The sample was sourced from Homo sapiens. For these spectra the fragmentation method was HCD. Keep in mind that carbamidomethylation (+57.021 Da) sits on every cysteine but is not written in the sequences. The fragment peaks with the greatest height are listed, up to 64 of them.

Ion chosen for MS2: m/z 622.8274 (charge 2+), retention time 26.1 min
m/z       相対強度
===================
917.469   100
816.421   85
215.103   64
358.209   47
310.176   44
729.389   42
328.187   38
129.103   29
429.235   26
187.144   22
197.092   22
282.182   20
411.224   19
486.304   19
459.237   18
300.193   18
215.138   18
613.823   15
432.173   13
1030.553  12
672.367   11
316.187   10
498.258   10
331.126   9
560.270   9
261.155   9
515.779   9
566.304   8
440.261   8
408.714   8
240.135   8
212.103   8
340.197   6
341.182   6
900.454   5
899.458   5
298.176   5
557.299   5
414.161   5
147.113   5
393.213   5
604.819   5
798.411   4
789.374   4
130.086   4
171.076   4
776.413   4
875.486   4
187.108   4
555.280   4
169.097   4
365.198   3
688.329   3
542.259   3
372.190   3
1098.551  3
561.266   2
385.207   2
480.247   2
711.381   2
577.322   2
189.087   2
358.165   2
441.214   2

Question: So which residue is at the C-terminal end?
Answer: K (lysine).

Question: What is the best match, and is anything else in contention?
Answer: (+42.01)-ATLTSGGEKPNK [0.99]

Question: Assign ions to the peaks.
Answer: y1 = 147.113, y2 = 261.155, y3 = 358.209, y4 = 486.304, y6 = 672.367, y7 = 729.389, y7(2+) = 365.198, y8 = 816.421, y8(2+) = 408.714, y9 = 917.469, y9(2+) = 459.237, y10 = 1030.553, y10(2+) = 515.779, y11(2+) = 566.304, b2 = 215.103, b3 = 328.187, b4 = 429.235, b11 = 1098.551, y1-H2O = 129.103, y1-NH3 = 130.086, y3-H2O = 340.197, y3-NH3 = 341.182, y7-H2O = 711.381, y8-H2O = 798.411, y9-H2O = 899.458, y11-H2O(2+) = 557.299, b2-H2O = 197.092, b3-H2O = 310.176, b4-H2O = 411.224, b5-H2O = 498.258, b6-H2O = 555.280, a2 = 187.108, a3 = 300.193, parent-H2O(2+) = 613.823, internal TS-H2O = 171.076, internal TL-CO = 187.144, internal TS = 189.087, internal PN = 212.103, internal TL = 215.138, internal TLT-H2O = 298.176, internal TLT = 316.187, internal SGGE = 331.126, internal GGEK = 372.190, y9-H2O 13C = 900.454